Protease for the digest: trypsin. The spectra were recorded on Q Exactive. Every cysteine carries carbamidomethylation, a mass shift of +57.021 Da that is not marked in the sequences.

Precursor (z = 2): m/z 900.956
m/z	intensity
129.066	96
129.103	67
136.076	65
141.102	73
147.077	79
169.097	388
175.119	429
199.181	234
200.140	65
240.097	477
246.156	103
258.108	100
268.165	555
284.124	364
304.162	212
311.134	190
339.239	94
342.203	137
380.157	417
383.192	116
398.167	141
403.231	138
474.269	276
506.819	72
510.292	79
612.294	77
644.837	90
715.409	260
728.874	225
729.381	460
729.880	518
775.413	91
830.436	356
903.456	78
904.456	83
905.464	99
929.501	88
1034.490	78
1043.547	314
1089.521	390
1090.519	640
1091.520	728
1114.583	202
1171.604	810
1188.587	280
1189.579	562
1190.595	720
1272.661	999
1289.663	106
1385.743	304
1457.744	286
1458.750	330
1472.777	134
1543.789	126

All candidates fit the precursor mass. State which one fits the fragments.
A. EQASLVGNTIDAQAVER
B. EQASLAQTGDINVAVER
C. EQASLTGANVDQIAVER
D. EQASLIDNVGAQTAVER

Candidate C. Matched b and y ion counts: 9 for A, 9 for B, 15 for C and 9 for D.

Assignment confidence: almost certain, 99%
Explained peaks: 175.119 -> y1, 304.162 -> y2, 403.231 -> y3, 474.269 -> y4, 715.409 -> y6, 830.436 -> y7, 929.501 -> y8, 1043.547 -> y9, 1114.583 -> y10, 1171.604 -> y11, 1272.661 -> y12, 1385.743 -> y13, 1472.777 -> y14, 1543.789 -> y15, 258.108 -> b2, 240.097 -> b2-H2O, 311.134 -> b3-H2O, 398.167 -> b4-H2O, 612.294 -> b6-H2O